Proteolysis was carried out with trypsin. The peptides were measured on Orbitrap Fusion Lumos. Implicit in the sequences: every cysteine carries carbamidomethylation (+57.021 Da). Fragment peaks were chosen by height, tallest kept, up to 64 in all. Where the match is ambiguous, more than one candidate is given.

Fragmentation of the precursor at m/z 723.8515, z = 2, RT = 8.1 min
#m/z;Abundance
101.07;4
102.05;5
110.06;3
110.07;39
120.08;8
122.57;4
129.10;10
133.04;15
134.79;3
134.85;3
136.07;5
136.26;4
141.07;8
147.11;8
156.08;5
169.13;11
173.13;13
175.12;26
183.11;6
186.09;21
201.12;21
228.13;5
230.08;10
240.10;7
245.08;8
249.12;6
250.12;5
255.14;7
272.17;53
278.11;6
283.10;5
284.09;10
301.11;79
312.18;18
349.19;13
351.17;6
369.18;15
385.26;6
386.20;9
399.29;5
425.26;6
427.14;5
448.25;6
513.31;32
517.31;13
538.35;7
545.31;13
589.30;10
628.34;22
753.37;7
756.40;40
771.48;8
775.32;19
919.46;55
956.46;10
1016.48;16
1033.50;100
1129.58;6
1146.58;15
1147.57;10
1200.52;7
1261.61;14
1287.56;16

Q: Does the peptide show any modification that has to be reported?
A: No.

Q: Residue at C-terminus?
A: R (arginine).

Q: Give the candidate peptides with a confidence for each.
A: ANDINYQDQIPR
Reliability: confident
Not ruled out: n/a

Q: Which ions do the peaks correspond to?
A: 1033.50 y_8, 301.11 b_3, 919.46 y_7, 272.17 y_2, 756.40 y_6, 513.31 y_4, 175.12 y_1, 628.34 y_5, 186.09 b_2, 1016.48 y_8-NH3, 1146.58 y_9, 1261.61 y_10, 284.09 b_3-NH3, 230.08 internal ND, 255.14 y_2-NH3, 385.26 y_3, 278.11 internal NY, 228.13 internal IN, 283.10 b_3-H2O, 136.07 imm(Y), 101.07 imm(Q)

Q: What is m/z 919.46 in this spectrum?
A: At m/z 919.46: y_7, corresponding to the last 7 residues (YQDQIPR), charge 1+.

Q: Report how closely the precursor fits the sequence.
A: Taking 723.8522 as the calculated m/z, the error equals -1.0 ppm.

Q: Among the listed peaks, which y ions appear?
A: y1, y2, y3, y4, y5, y6, y7, y8, y9 and y10.

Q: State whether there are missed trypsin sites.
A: Missed cleavages: none.